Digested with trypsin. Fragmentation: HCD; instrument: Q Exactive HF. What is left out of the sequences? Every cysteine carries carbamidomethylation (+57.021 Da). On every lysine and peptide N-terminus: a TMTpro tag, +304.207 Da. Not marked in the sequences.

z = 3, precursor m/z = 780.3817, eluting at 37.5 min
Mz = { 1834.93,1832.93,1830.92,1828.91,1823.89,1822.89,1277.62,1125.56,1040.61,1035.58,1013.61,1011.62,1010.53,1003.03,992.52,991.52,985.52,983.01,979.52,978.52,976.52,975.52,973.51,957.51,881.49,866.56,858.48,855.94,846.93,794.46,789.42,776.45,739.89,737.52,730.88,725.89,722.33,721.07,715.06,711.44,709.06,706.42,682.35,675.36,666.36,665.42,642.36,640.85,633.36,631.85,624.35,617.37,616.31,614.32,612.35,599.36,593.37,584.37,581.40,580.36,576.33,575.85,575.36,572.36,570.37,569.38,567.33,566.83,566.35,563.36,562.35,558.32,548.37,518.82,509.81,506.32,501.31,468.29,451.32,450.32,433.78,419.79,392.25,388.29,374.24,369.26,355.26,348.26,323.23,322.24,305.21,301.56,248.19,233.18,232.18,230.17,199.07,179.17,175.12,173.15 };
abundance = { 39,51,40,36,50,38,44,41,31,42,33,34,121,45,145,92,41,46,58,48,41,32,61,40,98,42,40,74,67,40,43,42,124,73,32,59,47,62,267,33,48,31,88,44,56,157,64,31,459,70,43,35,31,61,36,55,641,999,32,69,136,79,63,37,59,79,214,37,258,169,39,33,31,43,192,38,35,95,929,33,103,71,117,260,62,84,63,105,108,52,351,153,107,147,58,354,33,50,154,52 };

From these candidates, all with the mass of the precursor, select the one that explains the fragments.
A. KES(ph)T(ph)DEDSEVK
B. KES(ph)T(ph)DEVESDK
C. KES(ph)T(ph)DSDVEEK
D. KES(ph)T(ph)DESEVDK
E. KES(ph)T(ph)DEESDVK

KES(ph)T(ph)DESEVDK, listed as D. Number of matched b and y ions: 8 for A, 9 for B, 8 for C, 11 for D and 9 for E.

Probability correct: 90%
Alternative assignments: KES(ph)TDES(ph)EVDK (prob. 10%)
Interpreted peaks for the leading candidate: y1 = 451.32 | y2 = 566.35 | y3 = 665.42 | y4 = 794.46 | y5 = 881.49 | y6 = 1010.53 | y7 = 1125.56 | b1 = 737.52 | b1++ = 369.26 | b2 = 866.56 | b2++ = 433.78 | y4-H2O = 776.45 | y6-H2O = 992.52 | b3-H3PO4++ = 468.29 | b5-H3PO4++ = 616.31 | intact tag = 305.21